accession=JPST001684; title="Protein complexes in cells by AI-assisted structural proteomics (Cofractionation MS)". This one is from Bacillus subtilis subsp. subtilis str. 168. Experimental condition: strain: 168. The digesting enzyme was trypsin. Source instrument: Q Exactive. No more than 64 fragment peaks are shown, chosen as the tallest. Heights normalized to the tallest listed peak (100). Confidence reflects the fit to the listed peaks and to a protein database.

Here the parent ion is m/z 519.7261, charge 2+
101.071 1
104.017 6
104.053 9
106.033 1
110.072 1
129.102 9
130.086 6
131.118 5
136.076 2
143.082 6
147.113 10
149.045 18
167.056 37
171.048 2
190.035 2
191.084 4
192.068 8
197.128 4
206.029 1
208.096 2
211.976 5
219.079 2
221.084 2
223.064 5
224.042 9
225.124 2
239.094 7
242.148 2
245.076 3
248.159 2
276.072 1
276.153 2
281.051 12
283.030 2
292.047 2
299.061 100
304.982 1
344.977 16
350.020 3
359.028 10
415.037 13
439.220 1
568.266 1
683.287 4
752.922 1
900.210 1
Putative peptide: [-17.0265]-QLMDEYEK
Reliability: 0.90
Close rivals: none found
Mods: cyclisation to pyroglutamate on the N-terminus
Elemental formula: C45H67N9O17S
Monoisotopic mass: 1037.4376 Da
Explained intensity: 16%
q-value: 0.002
From protein: UTP--glucose-1-phosphate uridylyltransferase (gtaB, Q05852)
Residues: 144-151
Annotation:
101.071,imm(Q)
104.053,imm(M)
129.102,y1-H2O
130.086,y1-NH3
136.076,imm(Y)
147.113,y1
197.128,a2
208.096,b2-NH3
225.124,b2
276.153,y2
439.220,y3
568.266,y4
683.287,y5